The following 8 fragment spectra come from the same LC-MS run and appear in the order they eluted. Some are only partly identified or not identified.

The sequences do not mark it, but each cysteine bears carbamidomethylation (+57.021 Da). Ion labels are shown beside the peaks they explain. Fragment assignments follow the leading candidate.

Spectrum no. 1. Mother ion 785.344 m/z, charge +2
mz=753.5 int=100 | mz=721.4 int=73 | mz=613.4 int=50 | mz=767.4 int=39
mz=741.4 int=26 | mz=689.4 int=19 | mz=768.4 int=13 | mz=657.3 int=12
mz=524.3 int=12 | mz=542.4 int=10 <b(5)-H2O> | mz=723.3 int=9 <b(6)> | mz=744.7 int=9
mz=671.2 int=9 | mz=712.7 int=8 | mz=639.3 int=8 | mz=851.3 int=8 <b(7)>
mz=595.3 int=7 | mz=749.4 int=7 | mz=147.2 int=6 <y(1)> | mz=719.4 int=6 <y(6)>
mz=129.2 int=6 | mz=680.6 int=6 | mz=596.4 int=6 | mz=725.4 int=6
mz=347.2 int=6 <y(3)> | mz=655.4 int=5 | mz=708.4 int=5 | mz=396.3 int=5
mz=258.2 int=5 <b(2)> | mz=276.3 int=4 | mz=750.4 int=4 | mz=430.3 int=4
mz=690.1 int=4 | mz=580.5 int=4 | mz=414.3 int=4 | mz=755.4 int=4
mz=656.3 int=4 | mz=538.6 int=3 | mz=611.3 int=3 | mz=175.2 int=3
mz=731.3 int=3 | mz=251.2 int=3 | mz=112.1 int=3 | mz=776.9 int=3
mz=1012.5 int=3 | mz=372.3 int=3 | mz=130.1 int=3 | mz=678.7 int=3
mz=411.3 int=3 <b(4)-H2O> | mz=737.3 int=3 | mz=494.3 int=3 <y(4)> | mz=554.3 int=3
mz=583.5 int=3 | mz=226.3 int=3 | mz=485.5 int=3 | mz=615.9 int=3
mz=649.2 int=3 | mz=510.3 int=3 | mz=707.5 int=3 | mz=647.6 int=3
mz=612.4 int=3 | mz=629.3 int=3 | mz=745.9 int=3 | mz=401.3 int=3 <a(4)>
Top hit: RTGNMM(diox)QPQM(ox)AEK (confidence 0.30); else RTGNM(diox)MQPQM(ox)AEK (confidence 0.10)
Localization is not certain.
Neutral mass: 1568.673 Da

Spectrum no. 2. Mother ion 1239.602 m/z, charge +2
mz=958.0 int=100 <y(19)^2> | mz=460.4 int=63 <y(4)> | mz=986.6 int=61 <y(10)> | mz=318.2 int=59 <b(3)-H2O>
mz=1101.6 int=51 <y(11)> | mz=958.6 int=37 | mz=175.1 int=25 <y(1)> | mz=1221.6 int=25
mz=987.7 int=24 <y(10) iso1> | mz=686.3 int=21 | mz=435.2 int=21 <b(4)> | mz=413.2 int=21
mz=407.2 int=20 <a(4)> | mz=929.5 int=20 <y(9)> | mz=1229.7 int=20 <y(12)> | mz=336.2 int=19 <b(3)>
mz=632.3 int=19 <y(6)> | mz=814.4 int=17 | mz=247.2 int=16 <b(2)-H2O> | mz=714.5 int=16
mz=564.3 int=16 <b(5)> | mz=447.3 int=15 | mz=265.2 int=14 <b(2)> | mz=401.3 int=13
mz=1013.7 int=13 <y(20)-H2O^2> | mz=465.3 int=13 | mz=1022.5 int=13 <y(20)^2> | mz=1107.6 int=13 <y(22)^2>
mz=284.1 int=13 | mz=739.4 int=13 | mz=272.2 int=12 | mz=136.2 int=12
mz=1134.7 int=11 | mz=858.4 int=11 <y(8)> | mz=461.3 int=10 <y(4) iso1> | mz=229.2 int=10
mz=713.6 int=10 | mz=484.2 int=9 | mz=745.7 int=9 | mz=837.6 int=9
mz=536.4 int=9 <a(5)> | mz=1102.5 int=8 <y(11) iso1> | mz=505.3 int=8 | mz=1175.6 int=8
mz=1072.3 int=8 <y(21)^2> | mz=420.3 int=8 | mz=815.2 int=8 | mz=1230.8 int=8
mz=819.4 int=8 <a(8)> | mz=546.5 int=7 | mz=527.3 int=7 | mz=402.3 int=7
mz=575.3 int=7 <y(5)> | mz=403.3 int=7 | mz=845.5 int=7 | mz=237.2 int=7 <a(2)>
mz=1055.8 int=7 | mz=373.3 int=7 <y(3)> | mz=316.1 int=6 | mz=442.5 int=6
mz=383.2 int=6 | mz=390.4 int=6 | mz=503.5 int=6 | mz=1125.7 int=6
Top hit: YTAVEPGEEASDKN(deam)GALLGDSVVR (confidence 0.98)
Modified residues: deamidation on N14; Share of listed intensity explained: 62%; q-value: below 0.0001; Neutral mass: 2477.189 Da

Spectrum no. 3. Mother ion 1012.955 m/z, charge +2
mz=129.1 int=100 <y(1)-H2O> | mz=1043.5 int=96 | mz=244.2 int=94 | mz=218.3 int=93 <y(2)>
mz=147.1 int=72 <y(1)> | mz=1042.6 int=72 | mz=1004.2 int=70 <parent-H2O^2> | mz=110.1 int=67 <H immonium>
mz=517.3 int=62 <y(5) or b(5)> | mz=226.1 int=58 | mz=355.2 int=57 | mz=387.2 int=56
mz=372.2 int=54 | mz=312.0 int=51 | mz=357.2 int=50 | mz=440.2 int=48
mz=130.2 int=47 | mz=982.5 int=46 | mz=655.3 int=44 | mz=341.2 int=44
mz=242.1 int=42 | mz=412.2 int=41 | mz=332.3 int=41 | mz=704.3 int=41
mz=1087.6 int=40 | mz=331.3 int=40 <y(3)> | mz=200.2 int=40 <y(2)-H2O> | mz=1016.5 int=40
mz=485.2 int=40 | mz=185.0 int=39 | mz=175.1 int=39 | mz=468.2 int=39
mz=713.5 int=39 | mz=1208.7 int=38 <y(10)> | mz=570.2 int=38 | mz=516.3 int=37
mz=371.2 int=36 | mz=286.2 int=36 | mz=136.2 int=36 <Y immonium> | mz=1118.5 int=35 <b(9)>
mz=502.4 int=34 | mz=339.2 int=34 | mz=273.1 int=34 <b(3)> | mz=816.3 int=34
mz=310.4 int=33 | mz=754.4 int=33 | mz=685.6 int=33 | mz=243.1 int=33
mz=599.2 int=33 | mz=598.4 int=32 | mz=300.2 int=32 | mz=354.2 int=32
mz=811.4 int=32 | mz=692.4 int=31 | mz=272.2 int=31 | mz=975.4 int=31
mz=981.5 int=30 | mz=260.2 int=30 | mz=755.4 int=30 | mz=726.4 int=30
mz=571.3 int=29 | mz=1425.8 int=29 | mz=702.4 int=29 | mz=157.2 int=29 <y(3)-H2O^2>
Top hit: (carb)-AASDEYHWDLNYGEIAK (confidence 0.80)
Neutral mass: 2023.895 Da

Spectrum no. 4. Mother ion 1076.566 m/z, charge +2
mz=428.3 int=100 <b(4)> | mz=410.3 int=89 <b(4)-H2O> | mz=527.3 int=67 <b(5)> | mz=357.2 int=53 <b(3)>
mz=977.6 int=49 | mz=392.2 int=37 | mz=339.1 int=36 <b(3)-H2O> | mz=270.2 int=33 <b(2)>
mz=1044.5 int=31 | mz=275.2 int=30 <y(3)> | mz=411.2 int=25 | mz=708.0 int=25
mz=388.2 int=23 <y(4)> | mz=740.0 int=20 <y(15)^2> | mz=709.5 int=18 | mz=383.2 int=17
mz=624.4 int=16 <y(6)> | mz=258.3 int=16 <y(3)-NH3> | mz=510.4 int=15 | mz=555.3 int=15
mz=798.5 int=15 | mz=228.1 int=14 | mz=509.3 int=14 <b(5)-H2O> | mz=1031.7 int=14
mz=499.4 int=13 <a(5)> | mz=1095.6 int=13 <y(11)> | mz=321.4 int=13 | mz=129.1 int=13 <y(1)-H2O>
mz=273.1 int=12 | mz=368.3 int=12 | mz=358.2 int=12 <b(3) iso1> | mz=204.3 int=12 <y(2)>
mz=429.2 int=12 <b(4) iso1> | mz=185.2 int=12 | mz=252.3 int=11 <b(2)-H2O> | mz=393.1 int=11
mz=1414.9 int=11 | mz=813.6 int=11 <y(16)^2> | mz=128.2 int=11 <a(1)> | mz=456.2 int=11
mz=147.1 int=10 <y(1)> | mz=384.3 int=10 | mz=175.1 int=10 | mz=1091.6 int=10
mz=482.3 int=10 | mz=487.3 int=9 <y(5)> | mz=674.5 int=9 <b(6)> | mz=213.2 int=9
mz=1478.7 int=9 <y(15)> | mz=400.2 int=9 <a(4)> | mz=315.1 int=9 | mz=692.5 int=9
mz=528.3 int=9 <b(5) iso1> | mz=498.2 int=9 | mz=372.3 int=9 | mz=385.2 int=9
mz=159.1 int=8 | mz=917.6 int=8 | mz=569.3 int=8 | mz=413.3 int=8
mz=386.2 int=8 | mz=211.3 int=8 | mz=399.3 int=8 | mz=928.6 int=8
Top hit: (ac)-LNSAVFPSAQGGPLM(ox)HVIAGK (confidence 0.90)
Modified residues: acetylation on the N-terminus and oxidation on M15; Share of listed intensity explained: 56%; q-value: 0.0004; Neutral mass: 2151.117 Da

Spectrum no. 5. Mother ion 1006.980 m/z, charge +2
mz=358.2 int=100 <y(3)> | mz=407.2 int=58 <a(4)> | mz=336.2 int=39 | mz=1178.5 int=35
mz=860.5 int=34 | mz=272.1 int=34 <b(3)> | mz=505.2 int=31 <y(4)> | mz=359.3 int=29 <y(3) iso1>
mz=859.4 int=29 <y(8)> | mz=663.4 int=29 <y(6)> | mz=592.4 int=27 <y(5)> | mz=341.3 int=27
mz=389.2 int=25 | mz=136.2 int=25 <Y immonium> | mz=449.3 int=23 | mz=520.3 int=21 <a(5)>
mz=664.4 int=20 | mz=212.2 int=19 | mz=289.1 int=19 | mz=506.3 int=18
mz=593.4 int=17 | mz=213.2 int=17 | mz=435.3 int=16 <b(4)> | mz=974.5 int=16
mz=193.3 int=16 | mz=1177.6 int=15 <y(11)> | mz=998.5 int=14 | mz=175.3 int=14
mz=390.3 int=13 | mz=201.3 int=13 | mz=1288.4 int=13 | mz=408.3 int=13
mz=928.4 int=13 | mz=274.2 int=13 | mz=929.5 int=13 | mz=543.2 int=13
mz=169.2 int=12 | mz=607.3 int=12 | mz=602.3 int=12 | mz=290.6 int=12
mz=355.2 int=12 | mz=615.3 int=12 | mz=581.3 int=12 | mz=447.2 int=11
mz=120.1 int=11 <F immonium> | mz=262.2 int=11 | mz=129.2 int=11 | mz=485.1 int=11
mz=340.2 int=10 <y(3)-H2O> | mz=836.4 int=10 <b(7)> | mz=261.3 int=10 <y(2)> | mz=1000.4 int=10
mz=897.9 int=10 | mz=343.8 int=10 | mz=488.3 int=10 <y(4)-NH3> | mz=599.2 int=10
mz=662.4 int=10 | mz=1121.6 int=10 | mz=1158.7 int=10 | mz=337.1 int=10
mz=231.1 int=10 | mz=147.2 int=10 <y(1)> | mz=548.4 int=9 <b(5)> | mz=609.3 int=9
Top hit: VN(deam)GYICQGFNPVASFPNK (confidence 0.99)
Modified residues: deamidation on N2; Share of listed intensity explained: 42%; Neutral mass: 2011.945 Da

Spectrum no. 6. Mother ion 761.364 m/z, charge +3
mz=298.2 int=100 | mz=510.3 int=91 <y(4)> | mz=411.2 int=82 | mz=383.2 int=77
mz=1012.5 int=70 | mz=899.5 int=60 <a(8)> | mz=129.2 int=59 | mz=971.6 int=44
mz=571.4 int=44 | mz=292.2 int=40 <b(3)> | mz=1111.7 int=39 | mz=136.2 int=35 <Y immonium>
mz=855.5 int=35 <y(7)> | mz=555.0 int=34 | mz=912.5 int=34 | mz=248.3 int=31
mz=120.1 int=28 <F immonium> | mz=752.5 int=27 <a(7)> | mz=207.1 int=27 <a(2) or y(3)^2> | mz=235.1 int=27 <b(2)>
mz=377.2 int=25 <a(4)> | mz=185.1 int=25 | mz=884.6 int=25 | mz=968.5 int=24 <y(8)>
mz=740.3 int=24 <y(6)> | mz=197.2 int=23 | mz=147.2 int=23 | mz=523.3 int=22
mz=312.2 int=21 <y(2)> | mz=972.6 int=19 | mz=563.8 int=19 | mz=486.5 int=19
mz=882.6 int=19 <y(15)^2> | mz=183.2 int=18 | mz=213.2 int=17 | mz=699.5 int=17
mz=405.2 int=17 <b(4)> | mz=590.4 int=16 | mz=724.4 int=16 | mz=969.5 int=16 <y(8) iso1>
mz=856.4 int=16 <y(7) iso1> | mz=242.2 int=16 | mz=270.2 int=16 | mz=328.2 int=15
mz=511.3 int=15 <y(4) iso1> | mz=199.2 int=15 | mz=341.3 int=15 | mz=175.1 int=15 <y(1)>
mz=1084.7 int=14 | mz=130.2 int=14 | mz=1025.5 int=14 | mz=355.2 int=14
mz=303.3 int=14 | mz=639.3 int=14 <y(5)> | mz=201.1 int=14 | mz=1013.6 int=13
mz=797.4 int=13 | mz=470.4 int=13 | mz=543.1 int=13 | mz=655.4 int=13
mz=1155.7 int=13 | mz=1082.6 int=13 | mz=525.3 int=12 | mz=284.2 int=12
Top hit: YAGLIFDM(ox)DGTLLDTEPTHR as its M+1 isotope (confidence 0.95)
Modified residues: oxidation on M8; Share of listed intensity explained: 33%; Neutral mass: 2281.070 Da (M+1 peak)

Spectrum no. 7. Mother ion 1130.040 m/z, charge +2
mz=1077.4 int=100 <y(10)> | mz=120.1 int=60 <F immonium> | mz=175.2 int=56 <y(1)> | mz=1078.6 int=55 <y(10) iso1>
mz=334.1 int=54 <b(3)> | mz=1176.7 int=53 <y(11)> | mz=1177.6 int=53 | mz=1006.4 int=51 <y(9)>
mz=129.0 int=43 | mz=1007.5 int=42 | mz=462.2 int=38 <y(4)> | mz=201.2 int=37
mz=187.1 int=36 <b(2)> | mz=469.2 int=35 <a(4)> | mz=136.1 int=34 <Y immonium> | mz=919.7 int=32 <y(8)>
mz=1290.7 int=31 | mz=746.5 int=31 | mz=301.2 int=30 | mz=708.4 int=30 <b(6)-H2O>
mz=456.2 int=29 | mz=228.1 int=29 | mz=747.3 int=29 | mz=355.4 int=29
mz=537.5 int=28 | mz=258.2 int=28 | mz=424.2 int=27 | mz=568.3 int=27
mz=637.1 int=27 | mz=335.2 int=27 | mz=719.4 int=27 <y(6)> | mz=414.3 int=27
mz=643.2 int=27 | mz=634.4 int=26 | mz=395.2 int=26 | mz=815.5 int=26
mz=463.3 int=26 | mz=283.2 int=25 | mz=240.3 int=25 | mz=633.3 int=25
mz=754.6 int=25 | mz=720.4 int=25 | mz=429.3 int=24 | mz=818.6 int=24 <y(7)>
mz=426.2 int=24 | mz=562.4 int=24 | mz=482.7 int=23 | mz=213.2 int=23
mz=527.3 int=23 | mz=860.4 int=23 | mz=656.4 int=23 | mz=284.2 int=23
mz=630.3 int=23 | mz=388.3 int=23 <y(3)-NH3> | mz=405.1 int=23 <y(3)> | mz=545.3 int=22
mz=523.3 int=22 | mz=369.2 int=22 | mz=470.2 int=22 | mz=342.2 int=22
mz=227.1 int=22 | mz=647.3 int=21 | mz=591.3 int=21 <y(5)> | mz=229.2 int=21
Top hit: GEFYTQDGALVASTVQEGVMR as its M+1 isotope (confidence 0.99)
Modified residues: none; Share of listed intensity explained: 38%; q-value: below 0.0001; Neutral mass: 2258.065 Da (M+1 peak)

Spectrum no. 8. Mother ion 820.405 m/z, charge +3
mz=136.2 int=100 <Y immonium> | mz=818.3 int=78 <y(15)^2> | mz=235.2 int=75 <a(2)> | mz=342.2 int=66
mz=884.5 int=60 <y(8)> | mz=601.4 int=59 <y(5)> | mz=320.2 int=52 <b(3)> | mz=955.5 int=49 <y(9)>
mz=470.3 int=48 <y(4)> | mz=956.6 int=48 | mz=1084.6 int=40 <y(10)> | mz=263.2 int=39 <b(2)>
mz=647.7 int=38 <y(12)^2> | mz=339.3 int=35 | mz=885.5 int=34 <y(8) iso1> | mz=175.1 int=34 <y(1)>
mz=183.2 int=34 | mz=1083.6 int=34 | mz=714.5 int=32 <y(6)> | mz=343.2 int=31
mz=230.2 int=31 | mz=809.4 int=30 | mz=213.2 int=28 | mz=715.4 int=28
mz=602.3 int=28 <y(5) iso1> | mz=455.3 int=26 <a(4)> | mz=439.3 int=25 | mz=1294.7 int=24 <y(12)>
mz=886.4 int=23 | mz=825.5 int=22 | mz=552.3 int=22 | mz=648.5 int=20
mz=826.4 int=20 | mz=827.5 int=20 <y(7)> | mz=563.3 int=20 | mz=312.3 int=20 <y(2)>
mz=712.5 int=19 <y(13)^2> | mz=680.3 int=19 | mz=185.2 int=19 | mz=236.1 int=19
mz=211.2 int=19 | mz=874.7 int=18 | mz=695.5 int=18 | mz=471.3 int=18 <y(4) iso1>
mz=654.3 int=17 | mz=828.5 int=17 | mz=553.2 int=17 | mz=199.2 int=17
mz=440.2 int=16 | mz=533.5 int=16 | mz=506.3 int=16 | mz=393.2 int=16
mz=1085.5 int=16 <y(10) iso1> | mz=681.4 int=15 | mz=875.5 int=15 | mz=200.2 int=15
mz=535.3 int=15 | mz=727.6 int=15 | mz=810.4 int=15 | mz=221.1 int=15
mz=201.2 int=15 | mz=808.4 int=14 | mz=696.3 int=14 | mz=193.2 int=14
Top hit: VYGYNNIPDEPIQ(deam)AGLIMGTHR (confidence 0.50); else VYGYN(deam)NIPDEPIQAGLIMGTHR (confidence 0.25); else VYGYNN(deam)IPDEPIQAGLIMGTHR (confidence 0.20)
Localization is not certain.
Neutral mass: 2458.193 Da

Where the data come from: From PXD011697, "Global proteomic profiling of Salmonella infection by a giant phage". The protease used was trypsin. Mass spectrometer: Orbitrap Fusion Lumos. Fragment tolerance: 0.5 m/z.